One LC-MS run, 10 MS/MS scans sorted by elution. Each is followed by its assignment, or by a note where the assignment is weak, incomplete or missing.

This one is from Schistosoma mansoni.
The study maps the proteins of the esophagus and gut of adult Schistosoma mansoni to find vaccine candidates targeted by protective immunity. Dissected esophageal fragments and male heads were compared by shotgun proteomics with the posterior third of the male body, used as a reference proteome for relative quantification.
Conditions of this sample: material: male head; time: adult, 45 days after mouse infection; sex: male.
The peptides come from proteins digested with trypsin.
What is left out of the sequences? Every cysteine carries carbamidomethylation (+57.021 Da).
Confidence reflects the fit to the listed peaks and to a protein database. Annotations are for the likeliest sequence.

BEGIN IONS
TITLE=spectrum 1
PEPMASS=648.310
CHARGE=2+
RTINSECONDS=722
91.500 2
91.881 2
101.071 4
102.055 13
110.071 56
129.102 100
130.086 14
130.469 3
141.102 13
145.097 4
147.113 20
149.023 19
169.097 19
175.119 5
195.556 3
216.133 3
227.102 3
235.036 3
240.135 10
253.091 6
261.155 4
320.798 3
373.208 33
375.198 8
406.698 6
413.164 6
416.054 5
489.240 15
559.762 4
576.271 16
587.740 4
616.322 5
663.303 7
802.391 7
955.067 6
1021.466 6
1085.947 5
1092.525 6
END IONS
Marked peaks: no ion series assigned
Assignment: unassigned

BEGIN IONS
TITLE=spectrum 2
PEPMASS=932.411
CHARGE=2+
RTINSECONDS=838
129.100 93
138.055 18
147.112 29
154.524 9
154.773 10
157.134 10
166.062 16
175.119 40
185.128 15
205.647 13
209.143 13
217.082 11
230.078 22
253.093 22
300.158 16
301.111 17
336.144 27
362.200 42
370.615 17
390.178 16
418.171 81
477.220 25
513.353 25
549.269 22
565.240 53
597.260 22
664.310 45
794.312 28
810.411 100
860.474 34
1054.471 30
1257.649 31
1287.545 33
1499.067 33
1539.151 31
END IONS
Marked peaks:
m/z 147.112: y1 +K
m/z 362.200: y3 +TN
m/z 1287.545: y11
m/z 185.128: b2 +LA
m/z 300.158: b3 +D
m/z 129.100: y1-H2O
m/z 597.260: y5-NH3
m/z 477.220: y8-H2O++
m/z 157.134: a2
Assignment: LADNYSNDNDKHDTNK
Certainty: 80%

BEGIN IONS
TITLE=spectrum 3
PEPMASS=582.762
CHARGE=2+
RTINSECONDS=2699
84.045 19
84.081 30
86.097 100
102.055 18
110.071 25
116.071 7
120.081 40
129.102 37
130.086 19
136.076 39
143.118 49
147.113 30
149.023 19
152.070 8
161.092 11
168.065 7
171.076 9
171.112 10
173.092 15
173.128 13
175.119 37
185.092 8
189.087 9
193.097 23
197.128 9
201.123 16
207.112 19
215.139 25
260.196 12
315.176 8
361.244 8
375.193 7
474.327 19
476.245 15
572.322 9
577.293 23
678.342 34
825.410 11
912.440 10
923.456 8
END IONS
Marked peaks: no ion series assigned
Assignment: no reliable match

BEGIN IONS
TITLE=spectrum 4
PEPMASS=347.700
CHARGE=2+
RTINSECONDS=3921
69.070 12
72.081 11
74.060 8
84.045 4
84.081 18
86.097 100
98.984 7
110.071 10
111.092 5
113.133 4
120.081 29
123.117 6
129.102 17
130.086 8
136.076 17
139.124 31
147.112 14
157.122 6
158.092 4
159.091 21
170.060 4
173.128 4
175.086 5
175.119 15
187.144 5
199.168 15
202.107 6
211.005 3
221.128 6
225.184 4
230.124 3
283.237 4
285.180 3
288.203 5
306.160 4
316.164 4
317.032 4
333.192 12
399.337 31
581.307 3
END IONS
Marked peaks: no ion series assigned
Assignment: no reliable match

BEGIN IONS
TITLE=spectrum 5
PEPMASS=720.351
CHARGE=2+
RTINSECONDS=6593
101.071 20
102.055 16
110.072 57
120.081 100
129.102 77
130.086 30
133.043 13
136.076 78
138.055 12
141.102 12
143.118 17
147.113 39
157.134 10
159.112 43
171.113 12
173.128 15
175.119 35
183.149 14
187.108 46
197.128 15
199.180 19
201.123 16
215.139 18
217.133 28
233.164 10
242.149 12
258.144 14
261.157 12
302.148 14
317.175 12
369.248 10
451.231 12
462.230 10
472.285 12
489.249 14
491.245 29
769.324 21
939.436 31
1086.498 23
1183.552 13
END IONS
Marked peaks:
m/z 147.113: y1 +K
m/z 201.123: b2 +TV
m/z 129.102: y1-H2O
m/z 130.086: y1-NH3
m/z 173.128: a2
m/z 120.081: imm F
Assignment: TVVDFASPSSTNSK
Certainty: 20%
Not ruled out: APAM[Oxidation]FSRRTCAR - 5%

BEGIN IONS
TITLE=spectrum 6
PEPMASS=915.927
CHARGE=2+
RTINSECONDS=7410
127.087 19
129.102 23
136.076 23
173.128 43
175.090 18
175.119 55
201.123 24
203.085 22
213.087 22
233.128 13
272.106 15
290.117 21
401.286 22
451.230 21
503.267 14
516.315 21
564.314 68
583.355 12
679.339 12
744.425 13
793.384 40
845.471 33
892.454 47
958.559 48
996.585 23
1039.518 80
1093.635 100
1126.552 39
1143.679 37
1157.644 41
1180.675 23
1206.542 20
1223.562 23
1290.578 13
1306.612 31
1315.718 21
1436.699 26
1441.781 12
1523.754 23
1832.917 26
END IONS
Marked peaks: no ion series assigned
Assignment: unidentified

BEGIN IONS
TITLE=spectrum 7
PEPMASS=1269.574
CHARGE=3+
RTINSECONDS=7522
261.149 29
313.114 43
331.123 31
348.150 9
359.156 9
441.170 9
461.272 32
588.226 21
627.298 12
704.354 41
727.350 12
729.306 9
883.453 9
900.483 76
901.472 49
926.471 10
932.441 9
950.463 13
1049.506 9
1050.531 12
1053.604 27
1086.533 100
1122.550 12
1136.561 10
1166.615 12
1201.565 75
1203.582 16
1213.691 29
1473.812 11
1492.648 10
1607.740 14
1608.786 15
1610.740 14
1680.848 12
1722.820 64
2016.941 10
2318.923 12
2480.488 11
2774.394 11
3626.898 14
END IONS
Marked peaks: no ion series assigned
Assignment: not identified

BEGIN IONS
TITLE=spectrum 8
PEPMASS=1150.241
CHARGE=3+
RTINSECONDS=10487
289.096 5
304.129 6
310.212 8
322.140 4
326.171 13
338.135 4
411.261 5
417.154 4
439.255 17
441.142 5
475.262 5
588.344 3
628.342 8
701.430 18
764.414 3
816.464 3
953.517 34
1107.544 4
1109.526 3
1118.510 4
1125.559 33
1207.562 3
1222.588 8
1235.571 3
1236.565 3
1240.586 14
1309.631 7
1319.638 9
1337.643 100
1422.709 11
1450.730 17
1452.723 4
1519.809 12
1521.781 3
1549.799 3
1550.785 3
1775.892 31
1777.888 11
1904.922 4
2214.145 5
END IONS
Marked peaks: no ion series assigned
Assignment: not identified

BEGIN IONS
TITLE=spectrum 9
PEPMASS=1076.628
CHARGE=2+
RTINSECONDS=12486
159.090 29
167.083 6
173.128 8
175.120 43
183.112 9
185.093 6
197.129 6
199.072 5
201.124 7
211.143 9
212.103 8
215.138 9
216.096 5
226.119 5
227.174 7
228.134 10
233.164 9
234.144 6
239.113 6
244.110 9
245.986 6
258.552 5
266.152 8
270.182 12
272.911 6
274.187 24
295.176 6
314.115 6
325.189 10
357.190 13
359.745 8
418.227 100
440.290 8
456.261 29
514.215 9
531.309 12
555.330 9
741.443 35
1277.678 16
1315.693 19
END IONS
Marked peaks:
m/z 234.144: y2 +SK
m/z 418.227: y4 +PS
m/z 531.309: y5 +L
m/z 741.443: y7 +PL
m/z 456.261: b4
m/z 228.134: GLG internal
m/z 270.182: GLV internal
m/z 357.190: WGL internal
m/z 159.090: imm W
Assignment: IVWGLVGLGVFGVNPLLPSSK
Certainty: 75%

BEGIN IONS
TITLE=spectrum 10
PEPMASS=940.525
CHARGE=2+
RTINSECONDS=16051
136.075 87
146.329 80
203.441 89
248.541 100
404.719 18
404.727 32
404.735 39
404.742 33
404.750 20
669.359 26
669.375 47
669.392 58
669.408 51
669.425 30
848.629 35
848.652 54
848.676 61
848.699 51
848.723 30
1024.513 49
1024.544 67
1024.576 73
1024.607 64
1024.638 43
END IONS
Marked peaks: no ion series assigned
Assignment: no confident match